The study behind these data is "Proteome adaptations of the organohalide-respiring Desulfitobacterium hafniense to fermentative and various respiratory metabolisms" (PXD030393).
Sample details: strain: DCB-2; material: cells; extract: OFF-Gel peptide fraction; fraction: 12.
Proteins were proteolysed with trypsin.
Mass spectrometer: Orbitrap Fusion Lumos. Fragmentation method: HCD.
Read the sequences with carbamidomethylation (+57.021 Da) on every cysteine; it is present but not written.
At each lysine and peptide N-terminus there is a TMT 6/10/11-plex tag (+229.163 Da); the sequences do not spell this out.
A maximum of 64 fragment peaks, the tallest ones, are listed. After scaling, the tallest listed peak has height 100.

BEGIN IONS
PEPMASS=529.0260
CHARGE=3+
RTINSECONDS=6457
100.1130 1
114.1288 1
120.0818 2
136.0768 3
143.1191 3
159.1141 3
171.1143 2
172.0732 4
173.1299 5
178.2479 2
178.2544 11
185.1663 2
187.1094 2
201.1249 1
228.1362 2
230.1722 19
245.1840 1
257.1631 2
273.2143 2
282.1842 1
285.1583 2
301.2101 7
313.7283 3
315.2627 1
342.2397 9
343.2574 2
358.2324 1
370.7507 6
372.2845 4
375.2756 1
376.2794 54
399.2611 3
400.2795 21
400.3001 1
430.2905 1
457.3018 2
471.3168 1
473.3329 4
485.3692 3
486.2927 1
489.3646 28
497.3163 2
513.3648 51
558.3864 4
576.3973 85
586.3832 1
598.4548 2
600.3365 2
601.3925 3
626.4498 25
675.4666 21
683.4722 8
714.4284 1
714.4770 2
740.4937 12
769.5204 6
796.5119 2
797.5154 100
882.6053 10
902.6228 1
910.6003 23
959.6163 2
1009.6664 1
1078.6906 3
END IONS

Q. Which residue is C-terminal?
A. The residue is lysine (K).

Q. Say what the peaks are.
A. 376.28 y1, 489.36 y2, 245.18 y2^2, 576.40 y3, 675.47 y4, 959.62 y8, 301.21 b1, 400.28 b2, 513.36 b3, 626.45 b4, 683.47 b5, 740.49 b6, 797.52 b7, 910.60 b8, 1009.67 b9, 558.39 y3-H2O, 1078.69 b10-H2O, 273.21 a1, 372.28 a2, 485.37 a3, 598.45 a4, 769.52 a7, 882.61 a8, 143.12 int. IG-CO, 159.11 int. VS-CO, 171.11 int. IG, 172.07 int. GGG, 173.13 int. SL-CO, 187.11 int. VS, 201.12 int. SL, 228.14 int. IGG, 285.16 int. IGGG, 230.17 intact tag

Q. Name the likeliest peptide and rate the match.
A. AVIIGGGLVSLK
Probability correct: 99%

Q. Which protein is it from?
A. FAD-dependent pyridine nucleotide-disulphide oxidoreductase (Dhaf_0883, B8FX60), residues 144 to 155.